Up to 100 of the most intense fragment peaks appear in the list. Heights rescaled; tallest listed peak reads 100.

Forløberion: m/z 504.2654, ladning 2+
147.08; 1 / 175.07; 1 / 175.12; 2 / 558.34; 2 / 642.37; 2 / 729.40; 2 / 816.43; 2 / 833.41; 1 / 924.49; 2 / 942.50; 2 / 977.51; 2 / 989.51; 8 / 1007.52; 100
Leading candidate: SSSSSIRQR - 0.90
Molecular formula: C38H70N16O16
Calculated monoisotopic mass: 1006.5156 Da
Bond coverage: 2 of 8
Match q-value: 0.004
Protein's organism: Homo sapiens
Stretches of unproven order: S3-Q8
Marked peaks:
147.08 a2
175.07 b2
175.12 y1
642.37 y5-17
729.40 y6-17
816.43 y7-17
833.41 b8
1007.52 parent

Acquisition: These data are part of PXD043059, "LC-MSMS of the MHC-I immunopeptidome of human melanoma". Sample origin: Homo sapiens. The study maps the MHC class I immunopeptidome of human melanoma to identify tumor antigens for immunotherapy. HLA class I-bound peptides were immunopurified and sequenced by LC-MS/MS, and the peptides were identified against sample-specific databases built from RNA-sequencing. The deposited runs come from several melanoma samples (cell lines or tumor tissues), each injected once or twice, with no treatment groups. Conditions of this sample: extract: MHC class I immunoprecipitated peptides. Digestion: none; peptides measured without protease treatment. Spectra from orbitrap.